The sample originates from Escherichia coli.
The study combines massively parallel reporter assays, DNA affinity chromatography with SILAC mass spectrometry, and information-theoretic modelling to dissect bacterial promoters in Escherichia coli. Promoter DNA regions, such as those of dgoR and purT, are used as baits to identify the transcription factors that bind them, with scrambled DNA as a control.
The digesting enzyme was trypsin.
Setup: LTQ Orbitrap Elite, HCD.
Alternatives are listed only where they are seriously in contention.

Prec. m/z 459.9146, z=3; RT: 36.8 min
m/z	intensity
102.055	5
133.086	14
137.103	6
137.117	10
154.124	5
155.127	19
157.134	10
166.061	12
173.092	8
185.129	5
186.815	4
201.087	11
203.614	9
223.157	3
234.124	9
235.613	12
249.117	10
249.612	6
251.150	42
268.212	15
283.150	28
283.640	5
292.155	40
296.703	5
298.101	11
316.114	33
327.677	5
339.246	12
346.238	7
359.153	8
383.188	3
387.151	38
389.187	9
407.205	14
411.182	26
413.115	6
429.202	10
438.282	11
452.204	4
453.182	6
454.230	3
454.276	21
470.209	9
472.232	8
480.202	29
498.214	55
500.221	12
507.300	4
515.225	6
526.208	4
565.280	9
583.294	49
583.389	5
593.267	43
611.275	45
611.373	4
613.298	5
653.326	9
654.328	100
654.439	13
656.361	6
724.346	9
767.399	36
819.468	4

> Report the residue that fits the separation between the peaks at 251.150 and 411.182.
Gap: 160.032 | Match: cysteine (C) with carbamidomethylation | Residue mass: 160.031

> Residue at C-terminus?
Lysine (K)

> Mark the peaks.
155.13,y1
268.21,y2
339.25,y3
454.28,y4
327.68,y6++
251.15,b2
411.18,b3
498.21,b4
249.61,b4++
137.12,y1-H2O
480.20,b4-H2O
223.16,a2
383.19,a3
157.13,internal LA-CO
173.09,internal AE-CO
185.13,internal LA
201.09,internal AE
298.10,internal HC(cam)
316.11,internal AED
387.15,internal AEDA
429.20,internal LAED
102.06,E immonium

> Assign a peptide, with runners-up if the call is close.
IHC(cam)SILAEDAIK(+8) (99%)

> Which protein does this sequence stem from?
Iron-sulfur cluster assembly scaffold protein IscU (iscU, P0ACD6), residues 104 to 115.